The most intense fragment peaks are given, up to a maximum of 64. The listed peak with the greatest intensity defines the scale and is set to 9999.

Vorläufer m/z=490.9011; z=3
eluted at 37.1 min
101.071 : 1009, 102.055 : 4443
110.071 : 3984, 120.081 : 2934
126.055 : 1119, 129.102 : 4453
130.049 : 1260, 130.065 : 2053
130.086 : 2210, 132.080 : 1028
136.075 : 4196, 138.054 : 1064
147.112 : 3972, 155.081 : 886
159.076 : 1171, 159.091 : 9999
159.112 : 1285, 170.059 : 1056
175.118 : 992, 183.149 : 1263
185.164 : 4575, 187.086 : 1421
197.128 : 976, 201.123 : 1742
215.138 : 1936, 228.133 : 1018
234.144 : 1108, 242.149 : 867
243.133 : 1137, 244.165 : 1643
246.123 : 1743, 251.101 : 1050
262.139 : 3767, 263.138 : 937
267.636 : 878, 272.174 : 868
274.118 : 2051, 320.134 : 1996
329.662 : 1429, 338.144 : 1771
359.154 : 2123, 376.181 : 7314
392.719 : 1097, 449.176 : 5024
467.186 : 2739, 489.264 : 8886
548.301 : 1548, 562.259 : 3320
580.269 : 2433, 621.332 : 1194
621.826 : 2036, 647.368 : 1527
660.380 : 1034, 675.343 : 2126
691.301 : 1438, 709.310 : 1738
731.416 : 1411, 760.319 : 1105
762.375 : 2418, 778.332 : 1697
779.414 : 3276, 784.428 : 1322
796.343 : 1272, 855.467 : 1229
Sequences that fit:
1. EAHELESWINDK: 0.99
Formula: C64H95N17O23
Calculated monoisotopic mass: 1469.6787 Da
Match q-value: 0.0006
Order not shown by the fragments: E1-H3
Assigned peaks:
y1 147.112
y2 262.139
y3 376.181
y4 489.264
y5 675.343
y6 762.375
b3 338.144
b4 467.186
b5 580.269
b6 709.310
b7 796.343
y1-H2O 129.102
y1-NH3 130.086
y3-NH3 359.154
y5-NH3^2 329.662
b3-H2O 320.134
b4-H2O 449.176
b5-H2O 562.259
b6-H2O 691.301
b7-H2O 778.332
a1 102.055
int EL-CO 215.138
int IN 228.133
int EL 243.133
int SW-CO 246.123
int SW 274.118
immonium H 110.071
immonium W 159.091
Probably co-isolated: VIQYLAHVSGGLSK/3 at m/z 491.28, with y2 234.144, y6 548.301, y7 647.368, y8 784.428, y9 855.467

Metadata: Species sampled: Actinia fragacea. Sample details: extract: SDT buffer protein extract, trypsin digest. The enzyme used for digestion was trypsin. Mass spectrometer used: Q Exactive HF.